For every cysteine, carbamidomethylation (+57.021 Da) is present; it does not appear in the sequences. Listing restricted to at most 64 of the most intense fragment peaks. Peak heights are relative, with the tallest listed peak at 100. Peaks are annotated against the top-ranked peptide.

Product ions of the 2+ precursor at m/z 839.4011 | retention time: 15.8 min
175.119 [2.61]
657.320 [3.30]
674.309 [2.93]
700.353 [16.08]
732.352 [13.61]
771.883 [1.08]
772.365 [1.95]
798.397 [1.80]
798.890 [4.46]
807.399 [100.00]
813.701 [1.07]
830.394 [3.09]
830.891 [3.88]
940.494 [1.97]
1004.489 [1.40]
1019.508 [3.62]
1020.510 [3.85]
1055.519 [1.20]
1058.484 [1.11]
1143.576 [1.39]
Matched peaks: y1 +R (175.119); y9 (1004.489); y13++ (732.352); b6 (674.309); b10 (1058.484); y9-CH4SO (940.494); y10-CH4SO (1055.519); y13-CH4SO++ (700.353); p-CH4SO++ (807.399); p-H2O++ (830.394); p-NH3++ (830.891)
Putative peptide: VDSTRDQAANLM(ox)ANR
Confidence: 0.90
PTMs: oxidation on M12
Chemical formula: C65H112N24O26S
Monoisotopic mass: 1676.7900 Da
Precursor mass error: -1.4 ppm
Share of listed intensity explained: 87%
Source protein: Dystrophin (DMD, P11532)
Protein positions: 1731-1745
Precursor neutral mass: 1676.788 Da
Residues whose order the peaks leave open: V1-D2, S3-D6, Q7-N10, L11-N14

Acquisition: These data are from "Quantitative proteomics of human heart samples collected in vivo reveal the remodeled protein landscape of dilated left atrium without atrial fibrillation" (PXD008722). The biological material was derived from Homo sapiens. Conditions of this sample: material: right atrium biopsy; clinical group: mitral valve regurgitation; fraction: 4. Digest: trypsin. Instrument used: Q Exactive. Fragmentation used: HCD.